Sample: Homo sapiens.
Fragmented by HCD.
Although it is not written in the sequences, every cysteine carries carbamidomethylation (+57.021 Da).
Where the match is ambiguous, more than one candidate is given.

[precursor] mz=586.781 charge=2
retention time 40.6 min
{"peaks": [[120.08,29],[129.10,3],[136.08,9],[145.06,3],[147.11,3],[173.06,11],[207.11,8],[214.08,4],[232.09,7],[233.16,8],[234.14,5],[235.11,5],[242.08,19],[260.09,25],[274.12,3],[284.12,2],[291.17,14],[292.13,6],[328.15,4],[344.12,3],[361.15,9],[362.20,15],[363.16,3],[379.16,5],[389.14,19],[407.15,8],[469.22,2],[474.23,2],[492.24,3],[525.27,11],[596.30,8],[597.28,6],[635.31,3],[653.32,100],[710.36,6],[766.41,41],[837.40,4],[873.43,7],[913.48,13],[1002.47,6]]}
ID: DGSFIGAYAGSK
Conf.: 99%
Share of listed intensity explained: 86%
Cleavages seen: 10 of 11
Protein match: Neural cell adhesion molecule L1-like protein (CHL1, O00533)
Protein's organism: Homo sapiens
Order not shown by the fragments: D1-G2
Annotated peaks:
m/z 120.08: immonium F
m/z 129.10: y_1-H2O
m/z 136.08: immonium Y
m/z 145.06: a_2
m/z 147.11: y_1
m/z 173.06: b_2
m/z 207.11: int(SF-CO)
m/z 232.09: a_3
m/z 234.14: y_2
m/z 235.11: int(SF)
m/z 242.08: b_3-H2O
m/z 260.09: b_3
m/z 274.12: int(GSF-H2O)
m/z 291.17: y_3
m/z 292.13: int(GSF)
m/z 362.20: y_4
m/z 363.16: int(GAYA)
m/z 379.16: a_4
m/z 389.14: b_4-H2O
m/z 407.15: b_4
m/z 492.24: y_10-NH3++
m/z 525.27: y_5
m/z 596.30: y_6
m/z 635.31: y_7-H2O
m/z 653.32: y_7
m/z 766.41: y_8
m/z 913.48: y_9